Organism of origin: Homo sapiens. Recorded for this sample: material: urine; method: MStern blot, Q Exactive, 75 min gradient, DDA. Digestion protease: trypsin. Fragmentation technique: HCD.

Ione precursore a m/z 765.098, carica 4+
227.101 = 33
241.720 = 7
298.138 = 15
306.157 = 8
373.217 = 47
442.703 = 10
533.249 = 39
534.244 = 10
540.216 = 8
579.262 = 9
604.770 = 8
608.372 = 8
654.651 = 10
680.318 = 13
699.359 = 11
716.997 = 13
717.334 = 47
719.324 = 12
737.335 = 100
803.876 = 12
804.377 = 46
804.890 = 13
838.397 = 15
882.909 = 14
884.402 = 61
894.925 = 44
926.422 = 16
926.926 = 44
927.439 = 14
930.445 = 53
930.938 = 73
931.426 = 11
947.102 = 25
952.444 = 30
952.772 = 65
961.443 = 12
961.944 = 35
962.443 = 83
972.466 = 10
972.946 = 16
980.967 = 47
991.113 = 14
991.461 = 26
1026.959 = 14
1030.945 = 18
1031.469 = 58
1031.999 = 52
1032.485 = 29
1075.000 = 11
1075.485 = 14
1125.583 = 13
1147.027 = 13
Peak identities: y_3 +PTR 373.217, y_4 +C(cam) 533.249, y_5 +F 680.318, y_6 +G 737.335, y_7 +F 884.402, y_7^2 442.703, y_9 +KL 1125.583, y_14^2 894.925, y_15^2 +A 930.445, y_16^2 +T 980.967, y_19^2 +C(cam)AT 1147.027, y_23^3 952.444, b_17^2 1030.945, y_6-H2O 719.324, y_16-NH3^2 972.466, b_9-H2O^2 540.216, y_23^3+i 952.772
Peptide candidates: {"SDGYRWC(cam)ATTANYDRDKLFGFC(cam)PTR": "almost certain, 99%"}
Calculated monoisotopic mass: 3056.3658 Da
Explained intensity: 41%
Cleavages seen: 12 of 24
Protein match: Matrix metalloproteinase-9 (MMP9, P14780)
Position in protein: 308-332
Protein's organism: Homo sapiens
Measured neutral mass: 3056.363 Da